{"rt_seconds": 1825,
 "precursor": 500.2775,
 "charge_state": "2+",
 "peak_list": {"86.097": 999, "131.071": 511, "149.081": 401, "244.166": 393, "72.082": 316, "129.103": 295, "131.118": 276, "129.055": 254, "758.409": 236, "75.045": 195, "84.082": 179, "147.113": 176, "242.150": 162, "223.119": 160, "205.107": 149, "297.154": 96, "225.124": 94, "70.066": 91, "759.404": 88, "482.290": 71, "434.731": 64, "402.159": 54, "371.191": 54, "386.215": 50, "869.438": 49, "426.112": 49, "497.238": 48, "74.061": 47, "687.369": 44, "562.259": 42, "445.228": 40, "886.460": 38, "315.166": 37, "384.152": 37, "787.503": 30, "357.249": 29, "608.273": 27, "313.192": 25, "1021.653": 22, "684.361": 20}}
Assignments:
  147.11 y1 +K
  244.17 y2 +P
  357.25 y3 +L
  687.37 y6 +DNT
  758.41 y7 +A
  886.46 y8 +Q
  242.15 b2 +LQ
  313.19 b3 +A
  129.10 y1-H2O
  371.19 y7-NH3++
  869.44 y8-NH3
  434.73 y8-H2O++
  225.12 b2-NH3
  70.07 imm. P
  74.06 imm. T
  84.08 imm. K-NH3
  86.10 imm. L/I
Hits:
1. LQADNTLPK (0.99)
Formula: C43H74N12O15 | Monoisotopic mass: 998.5397 Da | Mass error: +0.8 ppm | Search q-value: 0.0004 | Protein's organism: Plasmodium falciparum

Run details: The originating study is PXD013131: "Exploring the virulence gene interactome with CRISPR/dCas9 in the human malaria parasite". The specimen is from Plasmodium falciparum 3D7. Experimental condition: strain: 3D7. Protein digestion was performed with trypsin. Peptides were fragmented with HCD and the spectra were recorded on Q Exactive HF-X.